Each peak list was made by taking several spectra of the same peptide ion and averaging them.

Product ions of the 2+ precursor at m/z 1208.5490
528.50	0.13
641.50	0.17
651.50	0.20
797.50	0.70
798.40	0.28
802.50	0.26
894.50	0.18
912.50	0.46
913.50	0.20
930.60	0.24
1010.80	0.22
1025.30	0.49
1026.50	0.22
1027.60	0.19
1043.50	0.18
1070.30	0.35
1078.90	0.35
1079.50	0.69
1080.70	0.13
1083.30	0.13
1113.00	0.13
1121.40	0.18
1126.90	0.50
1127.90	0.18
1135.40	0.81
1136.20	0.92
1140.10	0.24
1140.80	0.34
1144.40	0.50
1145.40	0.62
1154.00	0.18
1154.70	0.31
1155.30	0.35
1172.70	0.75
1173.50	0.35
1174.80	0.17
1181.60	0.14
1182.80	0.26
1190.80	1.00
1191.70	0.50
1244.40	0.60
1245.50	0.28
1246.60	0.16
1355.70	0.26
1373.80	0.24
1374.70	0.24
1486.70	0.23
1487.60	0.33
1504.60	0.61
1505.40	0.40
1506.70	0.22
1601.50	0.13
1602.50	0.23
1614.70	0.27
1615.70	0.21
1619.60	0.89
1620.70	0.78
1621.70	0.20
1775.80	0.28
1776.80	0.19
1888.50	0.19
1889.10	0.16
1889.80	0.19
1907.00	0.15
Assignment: HNEEYEKIEGC(cam)DDGVIMHLK
Posterior probability: 99%
Monoisotopic mass: 2415.0835 Da | Matched intensity: 43%
Fragment annotation:
1619.60,b13
1620.70,b13 isotope
1172.70,b9
797.50,y7
1504.60,b12
1244.40,y11
912.50,y8
1505.40,b12 isotope
1173.50,b9 isotope
1487.60,b12-NH3
798.40,y7 isotope
1245.50,y11 isotope
1775.80,b15
1614.70,y14
1355.70,y12-H2O
1140.10,y19^2+
1486.70,y13
1615.70,y14 isotope
913.50,y8 isotope
1889.80,y16-NH3
1776.80,b15 isotope
1043.50,b8
894.50,y8-H2O
641.50,y5
1907.00,y16
1083.30,y18^2+

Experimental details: Sample: Escherichia coli. Acquired with CID fragmentation. MS2 resolution: low (0.5 m/z tolerance).